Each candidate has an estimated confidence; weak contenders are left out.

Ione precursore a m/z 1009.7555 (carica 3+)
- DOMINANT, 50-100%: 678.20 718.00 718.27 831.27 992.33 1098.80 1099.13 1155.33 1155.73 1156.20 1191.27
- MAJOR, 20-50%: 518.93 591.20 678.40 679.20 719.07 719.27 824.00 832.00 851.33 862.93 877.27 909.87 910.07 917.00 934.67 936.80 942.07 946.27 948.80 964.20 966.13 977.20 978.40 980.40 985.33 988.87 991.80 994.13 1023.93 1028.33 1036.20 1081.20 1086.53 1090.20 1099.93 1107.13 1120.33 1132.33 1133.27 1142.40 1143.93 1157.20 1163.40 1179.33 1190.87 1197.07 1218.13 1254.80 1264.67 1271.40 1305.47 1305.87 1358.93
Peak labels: y5+ 591.20, y6+ 678.20, y9+ 1036.20, y16++ 948.80, y18++ 1098.80, y19++ 1155.73, y20++ 1191.27, y21++ 1254.80, y22++ 1305.47, b6+ 718.00, b7+ 831.27, b8+ 946.27, b9+ 1132.33, b4+ or y9++ 518.93
Hits:
- (+42.01)-MEDTQAIDWDVEEEEETEQSSESLR (confidence 90%)
Modifications: acetylation on the N-terminus
Formula: C123H187N31O56S
Theoretical neutral mass: 3026.2459 Da
Share of listed intensity explained: 30%
Bonds covered: 10 of 24
Order taken from the database: M1-D3, D10-E16, T17-Q19, S21-R25

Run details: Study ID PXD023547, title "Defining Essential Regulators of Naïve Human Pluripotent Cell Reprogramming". The sample originates from Homo sapiens. Conditions of this sample: material: pluripotent stem cell chromatin; extract: anti-PCGF3+5 chromatin immunoprecipitation (RIME). Protease: trypsin. Instrument: Orbitrap Fusion Lumos (fragmentation by CID). Low-resolution MS/MS; allow 0.5 m/z on fragment masses.